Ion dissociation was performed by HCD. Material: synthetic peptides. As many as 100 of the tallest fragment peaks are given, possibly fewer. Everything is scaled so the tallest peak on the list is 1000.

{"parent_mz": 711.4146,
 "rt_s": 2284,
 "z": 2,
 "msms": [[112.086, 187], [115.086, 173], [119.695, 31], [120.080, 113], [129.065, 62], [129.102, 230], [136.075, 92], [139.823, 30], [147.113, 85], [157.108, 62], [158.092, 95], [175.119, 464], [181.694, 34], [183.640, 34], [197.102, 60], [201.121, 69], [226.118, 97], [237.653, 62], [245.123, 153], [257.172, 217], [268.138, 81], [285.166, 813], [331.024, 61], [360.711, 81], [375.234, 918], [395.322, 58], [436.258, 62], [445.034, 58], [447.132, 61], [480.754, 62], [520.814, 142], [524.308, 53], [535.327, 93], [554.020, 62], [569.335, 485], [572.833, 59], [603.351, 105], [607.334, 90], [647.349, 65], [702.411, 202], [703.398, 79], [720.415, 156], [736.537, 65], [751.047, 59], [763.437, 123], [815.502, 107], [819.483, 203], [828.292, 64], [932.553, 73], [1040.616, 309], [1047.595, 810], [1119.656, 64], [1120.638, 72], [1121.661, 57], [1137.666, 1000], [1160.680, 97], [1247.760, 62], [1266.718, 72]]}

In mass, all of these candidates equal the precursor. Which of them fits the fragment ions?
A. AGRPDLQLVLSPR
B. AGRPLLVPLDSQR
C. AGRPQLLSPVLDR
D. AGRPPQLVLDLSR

D, which is AGRPPQLVLDLSR.

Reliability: 99%
Labelled peaks: y10 1137.666; y3 375.234; b3 285.166; b10 1047.595; y10^2 569.335; y1 175.119; y9 1040.616; a3 257.172; b8 819.483; y6 702.411; R-NH3 immonium 112.086; b7 720.415; y2-NH3 245.123; y9^2 520.814; y7 815.502; y5 603.351; b11 1160.680; internal PQ 226.118; y1-NH3 158.092; internal PPQLV 535.327; b6 607.334; b3-NH3 268.138; b7^2 360.711; b7-NH3 703.398; b9 932.553; y10-NH3 1120.638; y10-H2O 1119.656; y1-H2O 157.108; b2 129.065; internal PPQL 436.258; b10^2 524.308